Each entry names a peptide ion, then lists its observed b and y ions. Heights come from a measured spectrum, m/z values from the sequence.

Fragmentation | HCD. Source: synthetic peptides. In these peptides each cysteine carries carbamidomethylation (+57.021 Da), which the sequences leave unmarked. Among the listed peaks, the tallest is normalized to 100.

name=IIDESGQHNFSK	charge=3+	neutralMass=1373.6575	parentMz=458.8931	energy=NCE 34
Mass | relative abundance | assignment
147.113 | 100 | y1
227.175 | 23 | b2
234.145 | 40 | y2
381.213 | 15 | y3
409.201 | 26 | y7^2
452.717 | 85 | y8^2
495.256 | 58 | y4
517.239 | 39 | y9^2
574.752 | 93 | y10^2
631.294 | 38 | y11^2
632.315 | 48 | y5
817.395 | 57 | y7
904.427 | 62 | y8
1033.470 | 18 | y9
1148.497 | 16 | y10
$$$$

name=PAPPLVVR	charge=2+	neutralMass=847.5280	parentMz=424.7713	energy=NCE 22
Mass | relative abundance | assignment
169.097 | 9 | b2
175.119 | 1 | y1
266.150 | 1 | b3
292.200 | 2 | y5^2
340.726 | 100 | y6^2
373.256 | 1 | y3
376.245 | 1 | y7^2
486.340 | 1 | y4
575.355 | 1 | b6
583.393 | 7 | y5
680.445 | 20 | y6
751.482 | 3 | y7
$$$$

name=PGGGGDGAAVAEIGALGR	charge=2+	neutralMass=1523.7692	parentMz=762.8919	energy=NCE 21
Mass | relative abundance | assignment
155.081 | 6 | b2
175.119 | 15 | y1
232.140 | 19 | y2
345.224 | 12 | y3
416.262 | 10 | y4
441.173 | 100 | b6
473.283 | 41 | y5
498.194 | 9 | b7
569.231 | 38 | b8
586.367 | 27 | y6
640.269 | 36 | b9
685.855 | 17 | y16^2
714.365 | 21 | y17^2
715.410 | 20 | y7
739.337 | 56 | b10
786.447 | 86 | y8
810.374 | 23 | b11
885.515 | 32 | y9
939.417 | 20 | b12
956.552 | 48 | y10
1052.501 | 28 | b13
1084.611 | 74 | y12
$$$$

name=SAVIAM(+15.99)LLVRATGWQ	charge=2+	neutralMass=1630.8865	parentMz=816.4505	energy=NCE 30
Mass | relative abundance | assignment
147.076 | 89 | y1
159.076 | 20 | b2
258.145 | 100 | b3
333.156 | 30 | y2
371.229 | 19 | b4
390.177 | 17 | y3
442.266 | 8 | b5
491.225 | 12 | y4
589.301 | 15 | b6
702.385 | 17 | b7
718.363 | 56 | y6
817.432 | 77 | y7
930.516 | 51 | y8
1043.600 | 35 | y9
1070.639 | 14 | b10
1141.676 | 22 | b11
1190.635 | 19 | y10
1242.724 | 35 | b12
1261.672 | 42 | y11
1299.745 | 24 | b13
1374.756 | 11 | y12
1485.825 | 8 | b14
$$$$

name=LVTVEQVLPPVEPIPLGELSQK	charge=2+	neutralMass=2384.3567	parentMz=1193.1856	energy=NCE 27
Mass | relative abundance | assignment
147.113 | 1 | y1
213.160 | 2 | b2
275.171 | 1 | y2
314.207 | 4 | b3
362.203 | 5 | y3
413.276 | 5 | b4
475.287 | 2 | y4
542.318 | 7 | b5
661.352 | 4 | y6
670.377 | 28 | b6
752.424 | 26 | y14^2
769.445 | 46 | b7
871.488 | 23 | y8
882.529 | 27 | b8
979.582 | 2 | b9
1081.625 | 12 | y10
1210.668 | 6 | y11
1406.789 | 6 | y13
1503.842 | 100 | y14
1616.926 | 10 | y15
1715.994 | 2 | y16
$$$$

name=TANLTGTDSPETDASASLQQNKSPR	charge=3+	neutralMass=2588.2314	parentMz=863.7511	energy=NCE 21
Mass | relative abundance | assignment
173.092 | 5 | b2
272.172 | 1 | y2
287.135 | 30 | b3
359.204 | 2 | y3
400.219 | 31 | b4
501.267 | 24 | b5
529.291 | 1 | y9^2
558.288 | 4 | b6
564.810 | 1 | y10^2
643.844 | 1 | y12^2
659.336 | 4 | b7
701.358 | 1 | y13^2
751.882 | 1 | y14^2
774.363 | 5 | b8
861.395 | 3 | b9
864.929 | 20 | y16^2
908.445 | 22 | y17^2
958.448 | 1 | b10
965.959 | 27 | y18^2
1016.483 | 22 | y19^2
1044.993 | 100 | y20^2
1057.575 | 1 | y9
1087.490 | 4 | b11
1095.517 | 97 | y21^2
1116.025 | 3 | b22^2
1152.059 | 14 | y22^2
1209.081 | 5 | y23^2
1286.681 | 1 | y12
$$$$

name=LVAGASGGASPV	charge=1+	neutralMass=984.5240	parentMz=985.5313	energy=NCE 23
Mass | relative abundance | assignment
215.139 | 4 | y2
302.171 | 2 | y3
412.255 | 1 | b5
487.251 | 3 | y6
499.287 | 4 | b6
556.309 | 4 | b7
574.283 | 6 | y7
613.330 | 7 | b8
684.367 | 33 | b9
702.342 | 4 | y9
771.400 | 100 | b10
773.379 | 8 | y10
868.452 | 2 | b11
$$$$

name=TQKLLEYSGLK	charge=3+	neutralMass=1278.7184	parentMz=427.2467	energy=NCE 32
Mass | relative abundance | assignment
147.113 | 52 | y1
202.629 | 2 | y4^2
230.114 | 26 | b2
260.197 | 19 | y2
284.160 | 3 | y5^2
317.218 | 43 | y3
358.208 | 10 | b3
404.250 | 100 | y4
471.293 | 30 | b4
525.813 | 14 | y9^2
567.314 | 88 | y5
584.377 | 10 | b5
696.356 | 56 | y6
713.419 | 10 | b6
809.440 | 42 | y7
922.524 | 36 | y8
$$$$